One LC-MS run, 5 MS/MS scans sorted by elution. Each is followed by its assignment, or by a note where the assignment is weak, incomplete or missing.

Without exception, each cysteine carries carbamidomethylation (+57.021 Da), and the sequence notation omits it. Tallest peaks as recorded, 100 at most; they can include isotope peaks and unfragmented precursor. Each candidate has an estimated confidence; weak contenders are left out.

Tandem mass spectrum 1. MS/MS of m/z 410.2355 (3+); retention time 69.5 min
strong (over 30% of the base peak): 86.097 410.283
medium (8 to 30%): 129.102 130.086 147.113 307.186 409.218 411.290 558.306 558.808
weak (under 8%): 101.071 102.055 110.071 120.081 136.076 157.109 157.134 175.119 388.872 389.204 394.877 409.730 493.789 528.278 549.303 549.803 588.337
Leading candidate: IERELAEQIK
Reliability: 0.85
Other contenders: IERELAEQLK, probability 0.05
The sequence fits with Ile and with Leu.
Mods: none; Elemental formula: C53H93N15O18
Interpreted peaks for the leading candidate:
* 86.097 = Imm-L/I
* 101.071 = Imm-Q
* 102.055 = Imm-E
* 129.102 = y1-H2O+
* 130.086 = y1-NH3+
* 147.113 = y1+
* 493.789 = y8++
* 528.278 = b4+
* 549.303 = y9-H2O++
* 549.803 = y9-H2O++ M+1
* 558.306 = y9++
* 558.808 = y9++ M+1
* 588.337 = y5+

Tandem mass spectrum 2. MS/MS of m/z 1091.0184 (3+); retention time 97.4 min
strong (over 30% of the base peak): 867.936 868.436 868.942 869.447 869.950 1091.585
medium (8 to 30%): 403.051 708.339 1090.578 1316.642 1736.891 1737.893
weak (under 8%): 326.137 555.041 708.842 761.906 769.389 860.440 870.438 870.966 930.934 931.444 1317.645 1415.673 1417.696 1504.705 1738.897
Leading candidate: unidentified

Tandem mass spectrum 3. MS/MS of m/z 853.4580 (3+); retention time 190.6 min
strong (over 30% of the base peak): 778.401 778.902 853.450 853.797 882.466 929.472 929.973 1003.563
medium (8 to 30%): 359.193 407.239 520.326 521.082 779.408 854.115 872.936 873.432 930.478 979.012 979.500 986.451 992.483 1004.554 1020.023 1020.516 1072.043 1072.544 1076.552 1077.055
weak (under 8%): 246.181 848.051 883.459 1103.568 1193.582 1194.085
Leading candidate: VGLHLTGPLDPHTGWIRDFAEVK
Reliability: 0.60
Interpreted peaks:
* 246.181 = y2+
* 407.239 = b4+
* 520.326 = b5+
* 778.401 = y13++
* 778.902 = y13++ M+1
* 779.408 = y13++ M+2
* 853.450 = parent+++
* 883.459 = y15-H2O++
* 1003.563 = b10+
* 1020.023 = y18++
* 1020.516 = y18++ M+1
* 1076.552 = y19++
* 1077.055 = y19++ M+1

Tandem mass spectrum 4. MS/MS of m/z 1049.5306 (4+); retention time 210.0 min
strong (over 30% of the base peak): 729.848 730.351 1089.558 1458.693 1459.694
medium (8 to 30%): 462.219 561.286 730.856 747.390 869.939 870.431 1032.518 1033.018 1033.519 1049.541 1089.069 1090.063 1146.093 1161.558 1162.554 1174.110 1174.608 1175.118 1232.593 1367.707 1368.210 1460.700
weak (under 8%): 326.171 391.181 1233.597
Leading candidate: no peptide assigned

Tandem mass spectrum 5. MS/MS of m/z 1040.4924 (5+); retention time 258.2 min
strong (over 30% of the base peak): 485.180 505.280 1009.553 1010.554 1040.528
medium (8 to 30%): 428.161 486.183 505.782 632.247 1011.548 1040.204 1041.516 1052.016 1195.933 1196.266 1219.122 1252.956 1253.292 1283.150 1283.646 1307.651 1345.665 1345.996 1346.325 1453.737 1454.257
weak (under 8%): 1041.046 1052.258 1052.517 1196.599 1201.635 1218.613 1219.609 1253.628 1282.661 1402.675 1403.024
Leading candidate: unknown

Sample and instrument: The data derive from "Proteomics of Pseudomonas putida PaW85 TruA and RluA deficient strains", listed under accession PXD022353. Source organism: Pseudomonas putida KT2440. Experimental condition: strain: PaW85 (KT2440 isogenic); material: whole cells; genotype: wild type; medium: M9 glucose + casamino acids; time: mid-log phase. Proteolysis was carried out with trypsin. MS/MS acquired on LTQ Orbitrap XL.